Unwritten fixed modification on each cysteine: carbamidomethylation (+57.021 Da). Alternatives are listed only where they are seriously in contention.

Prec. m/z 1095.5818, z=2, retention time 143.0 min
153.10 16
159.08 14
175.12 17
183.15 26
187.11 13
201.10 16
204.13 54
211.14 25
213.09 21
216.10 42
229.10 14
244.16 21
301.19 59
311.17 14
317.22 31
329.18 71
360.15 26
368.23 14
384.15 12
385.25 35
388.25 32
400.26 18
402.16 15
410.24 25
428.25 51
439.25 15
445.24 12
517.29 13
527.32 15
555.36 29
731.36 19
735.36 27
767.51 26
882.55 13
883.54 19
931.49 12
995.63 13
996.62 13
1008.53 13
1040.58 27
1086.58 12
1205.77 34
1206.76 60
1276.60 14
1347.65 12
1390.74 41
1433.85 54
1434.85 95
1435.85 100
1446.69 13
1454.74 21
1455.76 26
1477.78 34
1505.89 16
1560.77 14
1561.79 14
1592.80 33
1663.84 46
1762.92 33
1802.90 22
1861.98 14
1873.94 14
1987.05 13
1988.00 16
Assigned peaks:
  159.08 b2+
  187.11 y2-NH3+
  204.13 y2+
  216.10 b3+
  301.19 a4+
  311.17 b4-H2O+
  317.22 y3+
  329.18 b4+
  388.25 y4+
  410.24 b5-H2O+
  428.25 b5+
  517.29 y5+
  527.32 b6+
  931.49 y19++
  1008.53 y10+
  1086.58 prec-H2O++
  1390.74 y14+
  1477.78 y15+
  1560.77 b17+
  1592.80 y16+
  1663.84 y17+
  1762.92 y18+
  1802.90 b19+
  1861.98 y19+
  1873.94 b20+
Suggested sequence: SAGIVVADSPATLGEAVLEAIGK plus a sodium ion in place of a proton (+21.982 Da), site not determined
Chance of being right: 90%
Protein match: Succinate--CoA ligase [ADP-forming] subunit alpha (sucD, Q5LXC5)
Protein positions: 272-294

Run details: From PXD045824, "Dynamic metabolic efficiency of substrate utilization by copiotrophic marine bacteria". Organisms in this study: Alteromonas macleodii and Ruegeria pomeroyi DSS-3. Experimental condition: strain: DSS-3; material: cells; medium: glucose + acetate. Digestion protease: trypsin. Note that the instrument was Orbitrap Fusion.